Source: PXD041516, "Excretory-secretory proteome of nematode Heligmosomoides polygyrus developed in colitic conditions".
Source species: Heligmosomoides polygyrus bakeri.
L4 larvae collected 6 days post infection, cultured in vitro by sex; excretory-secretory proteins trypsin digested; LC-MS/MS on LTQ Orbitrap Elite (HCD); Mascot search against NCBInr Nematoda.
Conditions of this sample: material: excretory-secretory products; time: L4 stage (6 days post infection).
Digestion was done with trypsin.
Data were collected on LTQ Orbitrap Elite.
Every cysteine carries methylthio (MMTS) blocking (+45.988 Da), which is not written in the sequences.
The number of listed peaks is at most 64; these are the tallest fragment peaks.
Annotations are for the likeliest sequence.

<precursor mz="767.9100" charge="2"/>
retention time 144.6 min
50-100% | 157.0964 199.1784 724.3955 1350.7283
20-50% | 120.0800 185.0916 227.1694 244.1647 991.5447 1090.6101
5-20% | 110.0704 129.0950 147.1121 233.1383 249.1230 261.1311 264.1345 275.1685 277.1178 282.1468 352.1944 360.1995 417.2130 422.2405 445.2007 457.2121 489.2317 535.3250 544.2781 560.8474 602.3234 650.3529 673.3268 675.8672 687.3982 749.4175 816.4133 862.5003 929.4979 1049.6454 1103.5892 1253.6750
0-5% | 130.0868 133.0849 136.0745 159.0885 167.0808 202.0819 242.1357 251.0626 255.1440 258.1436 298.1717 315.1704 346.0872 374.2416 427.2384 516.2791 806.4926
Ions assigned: 120.0800 = Imm-F | 130.0868 = y1-NH3 | 136.0745 = Imm-Y | 147.1121 = y1 | 157.0964 = a2 | 167.0808 = b2-H2O | 185.0916 = b2 | 258.1436 = y2-NH3 | 264.1345 = b3-H2O | 275.1685 = y2 | 282.1468 = b3 | 417.2130 = a4 | 422.2405 = y3 | 445.2007 = b4 | 489.2317 = internal-PYVE | 516.2791 = a5 | 535.3250 = y4 | 544.2781 = b5 | 650.3529 = y5 | 673.3268 = b6 | 675.8672 = y11^2 | 724.3955 = y12^2 | 749.4175 = y6 | 862.5003 = y7 | 991.5447 = y8 | 1090.6101 = y9 | 1253.6750 = y10 | 1350.7283 = y11
Interpretation: SPPYVEIVDLFQK
Confidence: firm, 99%
Mods: none
Error: -1.6 ppm
Share of listed intensity explained: 67%
Bonds covered: 12 of 12
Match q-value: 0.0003
Protein match: VWFA domain-containing protein (HPBE_LOCUS5306, A0A3P8AHZ4)
Location: 1927-1939
Taxon: Heligmosomoides polygyrus
Order taken from the database: none